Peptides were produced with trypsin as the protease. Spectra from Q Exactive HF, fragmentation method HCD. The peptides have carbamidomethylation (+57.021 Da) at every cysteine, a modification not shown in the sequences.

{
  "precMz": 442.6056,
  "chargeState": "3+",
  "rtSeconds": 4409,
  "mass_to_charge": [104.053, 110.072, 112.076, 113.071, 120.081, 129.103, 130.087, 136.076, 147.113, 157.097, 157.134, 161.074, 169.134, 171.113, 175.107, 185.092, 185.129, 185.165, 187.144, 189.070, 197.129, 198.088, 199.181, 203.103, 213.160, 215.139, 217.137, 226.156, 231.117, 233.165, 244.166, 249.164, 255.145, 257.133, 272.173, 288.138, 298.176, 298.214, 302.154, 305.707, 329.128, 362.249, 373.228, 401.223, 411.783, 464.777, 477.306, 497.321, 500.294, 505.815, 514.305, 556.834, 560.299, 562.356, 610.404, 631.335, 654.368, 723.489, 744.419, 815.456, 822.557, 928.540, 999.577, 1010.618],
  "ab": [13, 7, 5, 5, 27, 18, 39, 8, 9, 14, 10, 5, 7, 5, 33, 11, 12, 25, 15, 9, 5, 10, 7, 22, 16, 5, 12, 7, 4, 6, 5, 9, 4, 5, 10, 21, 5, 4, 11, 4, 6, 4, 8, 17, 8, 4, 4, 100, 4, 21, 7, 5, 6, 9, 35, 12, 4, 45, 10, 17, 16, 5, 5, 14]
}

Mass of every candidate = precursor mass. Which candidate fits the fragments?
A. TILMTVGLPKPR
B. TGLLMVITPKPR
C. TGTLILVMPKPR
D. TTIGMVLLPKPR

Choose D, TTIGMVLLPKPR. Matched fragment ions of the b and y series: 6 for A, 3 for B, 4 for C and 14 for D.

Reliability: near certain
Annotated peaks:
m/z 104.053: M immonium
m/z 161.074: internal GM-CO
m/z 171.113: internal IG
m/z 175.107: a2
m/z 185.092: b2-H2O
m/z 185.165: internal VL-CO
m/z 187.144: internal TI-CO
m/z 189.070: internal GM
m/z 197.129: internal TI-H2O
m/z 203.103: b2
m/z 213.160: internal VL
m/z 215.139: internal TI
m/z 226.156: internal PK
m/z 231.117: internal MV
m/z 249.164: y4²⁺
m/z 255.145: y2-NH3
m/z 272.173: y2
m/z 288.138: internal GMV
m/z 298.176: b3-H2O
m/z 302.154: internal IGM
m/z 305.707: y5²⁺
m/z 362.249: y6²⁺
m/z 401.223: internal IGMV
m/z 411.783: y7²⁺
m/z 477.306: y8²⁺
m/z 497.321: y4
m/z 505.815: y9²⁺
m/z 562.356: y10²⁺
m/z 610.404: y5
m/z 723.489: y6
m/z 822.557: y7
m/z 1010.618: y9